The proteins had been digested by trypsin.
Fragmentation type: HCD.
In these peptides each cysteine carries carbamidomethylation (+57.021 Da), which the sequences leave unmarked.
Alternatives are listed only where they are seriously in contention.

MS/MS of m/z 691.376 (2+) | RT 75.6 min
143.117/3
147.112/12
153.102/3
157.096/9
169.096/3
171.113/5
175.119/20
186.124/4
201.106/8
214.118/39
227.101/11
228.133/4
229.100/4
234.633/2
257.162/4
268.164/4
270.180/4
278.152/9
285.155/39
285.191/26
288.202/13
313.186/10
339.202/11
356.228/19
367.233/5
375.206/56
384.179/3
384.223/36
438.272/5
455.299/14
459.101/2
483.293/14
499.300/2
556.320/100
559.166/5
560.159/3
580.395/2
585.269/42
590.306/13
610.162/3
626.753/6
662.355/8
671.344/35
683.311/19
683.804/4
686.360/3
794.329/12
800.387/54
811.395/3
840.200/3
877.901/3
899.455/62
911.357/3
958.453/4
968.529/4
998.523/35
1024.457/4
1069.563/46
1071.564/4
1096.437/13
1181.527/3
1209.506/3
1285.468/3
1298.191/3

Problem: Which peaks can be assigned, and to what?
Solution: int. VA-CO 143.117; b2 157.096; int. VA 171.113; y1 175.119; a3 186.124; b3 214.118; int. QV 228.133; y2-NH3 257.162; int. VAV 270.180; int. GGVA 285.155; a4 285.191; b4 313.186; a5 356.228; b5 384.223; a6 455.299; b6 483.293; y4 499.300; y5 556.320; y6 671.344; y7 800.387; y8 899.455; y9 998.523; y10 1069.563

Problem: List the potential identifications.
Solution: VGGVAVVEN[+0.9840]GPQVR, firm, 99%

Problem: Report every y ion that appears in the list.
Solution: y1, y4, y5, y6, y7, y8, y9 and y10.

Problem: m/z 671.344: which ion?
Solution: Peak m/z 671.344 -> y6: the last 6 residues (NGPQVR), charge 1+.

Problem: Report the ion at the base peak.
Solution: The annotation at m/z 556.320 is y5, which stands for the last 5 residues (GPQVR), charge 1+.